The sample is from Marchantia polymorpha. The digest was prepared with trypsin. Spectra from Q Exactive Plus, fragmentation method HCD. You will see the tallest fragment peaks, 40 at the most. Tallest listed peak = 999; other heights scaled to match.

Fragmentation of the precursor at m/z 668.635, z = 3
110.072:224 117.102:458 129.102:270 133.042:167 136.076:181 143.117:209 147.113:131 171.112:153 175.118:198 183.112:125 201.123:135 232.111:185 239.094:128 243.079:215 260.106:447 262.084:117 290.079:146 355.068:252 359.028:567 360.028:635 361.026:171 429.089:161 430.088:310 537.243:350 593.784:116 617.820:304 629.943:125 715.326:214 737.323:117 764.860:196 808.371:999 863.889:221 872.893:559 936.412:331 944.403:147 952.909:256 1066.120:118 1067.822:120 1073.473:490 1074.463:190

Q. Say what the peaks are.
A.
175.118  y(1)
737.323  y(7)
936.412  y(9)
1073.473  y(10)
537.243  y(10)²⁺
593.784  y(11)²⁺
715.326  y(13)²⁺
764.860  y(14)²⁺
872.893  y(16)²⁺
952.909  y(17)²⁺
260.106  b(2)
863.889  y(16)-H2O²⁺
944.403  y(17)-NH3²⁺
232.111  a(2)
262.084  int. C(cam)E-CO
290.079  int. C(cam)E
110.072  H immonium
133.042  C(cam) immonium

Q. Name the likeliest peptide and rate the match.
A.
1. VC(cam)ESVNEIHQAEMSGASR 99%

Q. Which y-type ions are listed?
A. y1, y7, y9, y10, y11, y13, y14, y16 and y17.

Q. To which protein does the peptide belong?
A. Exocyst complex component SEC5 (Mp_4g01630, A0AAF6B586), residues 1002 to 1019 (not unique: other genes encoding it, 1).

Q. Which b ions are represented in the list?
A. b2.

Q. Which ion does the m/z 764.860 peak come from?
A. The peak at m/z 764.860 comes from y(14)²⁺, that is, the last 14 residues (VNEIHQAEMSGASR), charge 2+.